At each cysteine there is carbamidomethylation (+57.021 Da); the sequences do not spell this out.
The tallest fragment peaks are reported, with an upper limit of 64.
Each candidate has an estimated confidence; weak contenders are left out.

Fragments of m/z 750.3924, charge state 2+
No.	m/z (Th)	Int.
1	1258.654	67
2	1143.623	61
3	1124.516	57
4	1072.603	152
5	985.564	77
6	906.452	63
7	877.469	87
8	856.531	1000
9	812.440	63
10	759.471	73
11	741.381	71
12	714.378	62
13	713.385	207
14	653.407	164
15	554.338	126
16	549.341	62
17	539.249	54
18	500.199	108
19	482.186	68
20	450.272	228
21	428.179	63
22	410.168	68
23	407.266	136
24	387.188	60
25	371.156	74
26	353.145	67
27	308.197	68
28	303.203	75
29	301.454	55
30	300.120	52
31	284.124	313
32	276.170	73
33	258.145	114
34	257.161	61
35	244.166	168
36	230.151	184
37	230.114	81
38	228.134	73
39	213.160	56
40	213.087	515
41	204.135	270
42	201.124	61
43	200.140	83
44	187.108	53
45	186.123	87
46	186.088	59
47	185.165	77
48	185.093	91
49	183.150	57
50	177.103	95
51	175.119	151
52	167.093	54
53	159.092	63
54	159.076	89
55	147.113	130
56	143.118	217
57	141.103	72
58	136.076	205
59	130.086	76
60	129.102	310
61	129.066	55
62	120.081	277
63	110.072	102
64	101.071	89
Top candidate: GSPDASEPPLVFVGK
Assignment confidence: very high, 99%
Chemical formula: C68H106N16O22
Explained intensity: 51%
Cleavages seen: 9 of 14
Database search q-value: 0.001
Precursor neutral mass: 1498.770 Da
Marked peaks: y1 147.113, y2 204.135, y3 303.203, y4 450.272, y5 549.341, y7 759.471, y8 856.531, y9 985.564, y10 1072.603, b5 428.179, y1-H2O 129.102, y1-NH3 130.086, y2-H2O 186.123, y2-NH3 187.108, b5-H2O 410.168, prec-H2O++ 741.381, int PDA 284.124, int SPD 300.120, int PPL 308.197, int SPDA 371.156, int PPLV 407.266, int PDASE 500.199, int PPLVF 554.338, int PPLVFV 653.407, Imm-F 120.081

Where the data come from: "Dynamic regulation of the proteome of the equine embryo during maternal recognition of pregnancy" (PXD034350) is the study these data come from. Sample species: Equus caballus. Conditions of this sample: material: embryo (conceptus). Protease for the digest: trypsin. Spectra from Q Exactive HF, fragmentation method HCD.